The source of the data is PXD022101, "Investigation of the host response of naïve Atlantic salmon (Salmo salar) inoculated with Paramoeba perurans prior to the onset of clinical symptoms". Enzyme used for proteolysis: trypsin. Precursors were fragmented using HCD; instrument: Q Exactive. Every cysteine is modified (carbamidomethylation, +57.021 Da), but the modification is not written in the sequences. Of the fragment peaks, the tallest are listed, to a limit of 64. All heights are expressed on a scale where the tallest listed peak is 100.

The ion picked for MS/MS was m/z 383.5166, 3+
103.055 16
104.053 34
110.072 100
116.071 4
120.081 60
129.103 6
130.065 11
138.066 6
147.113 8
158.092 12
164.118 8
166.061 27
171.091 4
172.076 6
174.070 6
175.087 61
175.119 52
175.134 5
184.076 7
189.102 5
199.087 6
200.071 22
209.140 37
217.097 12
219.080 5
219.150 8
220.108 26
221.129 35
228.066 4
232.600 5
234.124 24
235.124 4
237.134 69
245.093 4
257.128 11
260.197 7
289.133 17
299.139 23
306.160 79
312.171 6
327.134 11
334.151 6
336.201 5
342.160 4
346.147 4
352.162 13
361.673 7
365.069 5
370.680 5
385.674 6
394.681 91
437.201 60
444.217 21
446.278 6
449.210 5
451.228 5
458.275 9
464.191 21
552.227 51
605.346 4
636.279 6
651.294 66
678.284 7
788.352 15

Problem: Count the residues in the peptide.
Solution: 9 residues in total.

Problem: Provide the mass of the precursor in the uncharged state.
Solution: By the relation M = (m/z − 1.00728) × 3, M is 1147.528 Da.

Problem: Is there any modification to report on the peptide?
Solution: Modifications to report: none.

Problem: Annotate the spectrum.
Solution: {"110.072": "immonium H", "394.681": "y6^2", "306.160": "y2", "237.134": "internal-VH", "651.294": "y5", "120.081": "immonium F", "437.201": "y3", "175.119": "y1", "552.227": "y4", "209.140": "internal-VH-CO", "104.053": "immonium M", "234.124": "a2", "444.217": "y7^2", "289.133": "y2-NH3", "788.352": "y6", "352.162": "internal-HVD", "158.092": "y1-NH3", "385.674": "y6-H2O^2", "451.228": "internal-VHVD", "336.201": "internal-VHV", "245.093": "b2-NH3"}

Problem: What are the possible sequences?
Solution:
  NFVHVDMMR - confident, 99%

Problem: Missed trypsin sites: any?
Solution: Missed cleavages: none.

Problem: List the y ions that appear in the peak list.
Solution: y1, y2, y3, y4, y5, y6 and y7.